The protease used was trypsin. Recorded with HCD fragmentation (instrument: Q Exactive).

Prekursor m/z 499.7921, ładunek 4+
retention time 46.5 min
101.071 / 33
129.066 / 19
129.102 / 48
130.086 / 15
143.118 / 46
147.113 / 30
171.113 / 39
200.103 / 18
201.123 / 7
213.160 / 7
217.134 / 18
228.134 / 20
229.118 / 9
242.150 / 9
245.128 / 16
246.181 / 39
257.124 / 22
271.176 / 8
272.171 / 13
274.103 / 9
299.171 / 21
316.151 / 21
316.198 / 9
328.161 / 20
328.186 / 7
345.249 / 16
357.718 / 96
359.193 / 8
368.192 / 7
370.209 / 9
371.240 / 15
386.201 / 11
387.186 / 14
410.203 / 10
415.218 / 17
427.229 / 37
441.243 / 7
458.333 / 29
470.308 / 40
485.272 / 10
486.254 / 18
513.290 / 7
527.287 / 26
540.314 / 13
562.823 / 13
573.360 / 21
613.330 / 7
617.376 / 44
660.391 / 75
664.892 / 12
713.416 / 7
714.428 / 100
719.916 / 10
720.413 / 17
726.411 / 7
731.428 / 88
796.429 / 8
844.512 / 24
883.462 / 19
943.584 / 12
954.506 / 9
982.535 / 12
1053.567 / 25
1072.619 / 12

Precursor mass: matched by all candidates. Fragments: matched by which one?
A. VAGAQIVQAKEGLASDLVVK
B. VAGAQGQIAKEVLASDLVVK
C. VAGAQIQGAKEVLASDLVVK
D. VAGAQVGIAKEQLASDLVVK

The peptide is VAGAQIQGAKEVLASDLVVK (C). Series b and y, matched ions: 13 for A, 17 for B, 19 for C and 12 for D.

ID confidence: 0.99
Ion assignments: y1 147.113, y2 246.181, y3 345.249, y4 458.333, y5 573.360, y6 660.391, y7 731.428, y8 844.512, y9 943.584, y10 1072.619, y13^2 664.892, b2 171.113, b3 228.134, b4 299.171, b5 427.229, b6 540.314, b9 796.429, b11 1053.567, b11^2 527.287, y1-H2O 129.102, y1-NH3 130.086, y7-H2O 713.416, y14-H2O^2 719.916, y14-NH3^2 720.413, b5-NH3 410.203, a2 143.118, a4 271.176, internal AG 129.066, internal AQ 200.103, internal EV-CO 201.123, internal VL 213.160, internal EV 229.118, internal QI 242.150, internal GAQ 257.124, internal ASD 274.103, internal SDL 316.151, internal AGAQ 328.161, internal DLV 328.186, internal QIQ 370.209, internal GAKE 386.201, internal LASD 387.186, internal SDLV 415.218, internal AQIQ 441.243, immonium Q 101.071